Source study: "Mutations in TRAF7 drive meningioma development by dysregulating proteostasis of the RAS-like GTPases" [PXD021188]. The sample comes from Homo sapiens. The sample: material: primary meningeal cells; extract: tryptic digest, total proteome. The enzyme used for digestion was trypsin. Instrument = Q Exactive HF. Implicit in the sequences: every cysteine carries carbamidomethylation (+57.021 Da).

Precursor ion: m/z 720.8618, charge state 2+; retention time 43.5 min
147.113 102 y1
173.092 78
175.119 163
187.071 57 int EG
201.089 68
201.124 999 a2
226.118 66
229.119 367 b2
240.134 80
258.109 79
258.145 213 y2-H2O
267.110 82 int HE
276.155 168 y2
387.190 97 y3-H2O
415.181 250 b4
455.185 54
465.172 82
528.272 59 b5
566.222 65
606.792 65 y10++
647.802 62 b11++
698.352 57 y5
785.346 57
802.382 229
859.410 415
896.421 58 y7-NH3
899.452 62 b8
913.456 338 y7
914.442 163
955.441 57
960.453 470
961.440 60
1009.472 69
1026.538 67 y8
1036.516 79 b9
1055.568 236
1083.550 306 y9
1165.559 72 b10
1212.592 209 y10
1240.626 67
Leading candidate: DLEGLSQRHEEK
Reliability: 99%
Mods: none
Chemical formula: C59H97N19O23
Theoretical neutral mass: 1439.7005 Da
Bond coverage: 9 of 11
Protein match: Myosin-9 (MYH9, P35579)
Protein's organism: Homo sapiens